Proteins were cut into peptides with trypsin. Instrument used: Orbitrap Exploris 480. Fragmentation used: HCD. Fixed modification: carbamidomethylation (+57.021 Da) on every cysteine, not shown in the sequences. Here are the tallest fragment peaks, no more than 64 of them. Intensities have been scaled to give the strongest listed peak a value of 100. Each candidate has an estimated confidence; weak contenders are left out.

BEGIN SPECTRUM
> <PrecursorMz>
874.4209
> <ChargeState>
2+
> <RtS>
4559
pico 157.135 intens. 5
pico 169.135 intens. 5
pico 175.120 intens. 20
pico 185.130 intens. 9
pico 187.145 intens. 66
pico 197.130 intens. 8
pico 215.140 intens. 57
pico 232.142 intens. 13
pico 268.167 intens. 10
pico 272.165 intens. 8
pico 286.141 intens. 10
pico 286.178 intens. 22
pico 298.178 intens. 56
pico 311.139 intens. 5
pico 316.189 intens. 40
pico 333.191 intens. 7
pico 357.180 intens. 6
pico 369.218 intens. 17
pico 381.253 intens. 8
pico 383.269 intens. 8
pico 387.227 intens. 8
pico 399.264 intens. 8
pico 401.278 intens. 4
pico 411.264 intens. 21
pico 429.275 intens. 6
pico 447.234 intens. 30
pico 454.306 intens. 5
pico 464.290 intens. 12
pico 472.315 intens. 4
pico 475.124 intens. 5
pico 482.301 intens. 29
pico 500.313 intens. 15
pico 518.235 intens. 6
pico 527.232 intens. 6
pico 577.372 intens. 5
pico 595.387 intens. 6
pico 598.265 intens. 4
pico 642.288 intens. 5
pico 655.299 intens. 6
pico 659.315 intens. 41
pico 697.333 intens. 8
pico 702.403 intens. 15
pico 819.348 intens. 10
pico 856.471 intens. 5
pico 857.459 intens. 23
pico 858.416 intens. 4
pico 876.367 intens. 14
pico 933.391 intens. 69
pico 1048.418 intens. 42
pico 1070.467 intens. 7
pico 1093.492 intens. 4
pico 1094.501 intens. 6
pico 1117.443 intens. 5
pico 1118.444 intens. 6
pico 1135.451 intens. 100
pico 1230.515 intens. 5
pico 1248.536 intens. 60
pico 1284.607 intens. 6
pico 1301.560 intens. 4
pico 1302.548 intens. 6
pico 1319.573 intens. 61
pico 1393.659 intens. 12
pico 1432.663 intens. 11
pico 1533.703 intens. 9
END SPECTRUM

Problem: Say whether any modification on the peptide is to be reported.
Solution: The answer is no.

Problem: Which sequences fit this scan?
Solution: TLTIALSDGGCPDNTGR
Match confidence: near certain

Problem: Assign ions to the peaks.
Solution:
157.135  int(IA-CO)
175.120  y1
185.130  int(IA)
187.145  a2
197.130  b2-H2O
215.140  b2
232.142  y2
268.167  int(TIA-H2O)
272.165  int(ALS)
286.178  int(TIA)
298.178  b3-H2O
316.189  b3
333.191  y3
399.264  int(LTIA)
401.278  a4
411.264  b4-H2O
429.275  b4
447.234  y4
472.315  a5
482.301  b5-H2O
500.313  b5
595.387  b6-H2O
642.288  y6-NH3
659.315  y6
819.348  y7
876.367  y8
933.391  y9
1048.418  y10
1117.443  y11-H2O
1118.444  y11-H2O 13C
1135.451  y11
1230.515  y12-H2O
1248.536  y12
1301.560  y13-H2O
1302.548  y13-NH3
1319.573  y13
1432.663  y14
1533.703  y15

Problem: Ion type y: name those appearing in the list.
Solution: y1, y2, y3, y4, y6, y7, y8, y9, y10, y11, y12, y13, y14 and y15.

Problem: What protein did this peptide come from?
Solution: Alanine--tRNA ligase, cytoplasmic (P21894), residues 304 to 320 (not unique: other genes encoding it, 1).

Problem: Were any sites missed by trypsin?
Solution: It has none.